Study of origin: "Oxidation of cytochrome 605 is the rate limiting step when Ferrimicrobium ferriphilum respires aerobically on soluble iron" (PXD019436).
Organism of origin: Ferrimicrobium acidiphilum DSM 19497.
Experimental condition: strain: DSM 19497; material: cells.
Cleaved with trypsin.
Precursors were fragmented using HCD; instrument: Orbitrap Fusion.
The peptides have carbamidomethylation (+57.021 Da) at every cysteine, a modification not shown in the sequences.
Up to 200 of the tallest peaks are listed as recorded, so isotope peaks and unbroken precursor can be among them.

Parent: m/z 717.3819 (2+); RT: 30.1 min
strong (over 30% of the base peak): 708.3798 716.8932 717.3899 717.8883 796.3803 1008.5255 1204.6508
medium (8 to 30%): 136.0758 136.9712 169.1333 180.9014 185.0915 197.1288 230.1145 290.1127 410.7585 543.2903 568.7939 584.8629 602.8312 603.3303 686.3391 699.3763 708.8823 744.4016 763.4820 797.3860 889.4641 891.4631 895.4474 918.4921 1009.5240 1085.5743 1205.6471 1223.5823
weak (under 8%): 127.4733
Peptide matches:
* QTPVLVYCAAGVR 0.90
Mods: only the fixed ones
Chemical formula: C63H104N18O18S
Monoisotopic mass: 1432.7497 Da
Precursor error: -0.3 ppm
Cleavages seen: 4 of 12
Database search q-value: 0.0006
Source protein: Putative adenylyltransferase/sulfurtransferase MoeZ (moeZ, A0A0D8FYZ0)
Position in protein: 70-82
Protein's organism: Ferrimicrobium acidiphilum
Explained peaks: 136.0758 imm. Y; 169.1333 int PV-CO; 197.1288 int PV; 230.1145 b2; 602.8312 y11++; 603.3303 y11++ 13C; 708.3798 parent-H2O++; 708.8823 parent-H2O++ 13C; 796.3803 y7; 797.3860 y7 13C; 895.4474 y8; 1008.5255 y9; 1009.5240 y9 13C; 1204.6508 y11; 1205.6471 y11 13C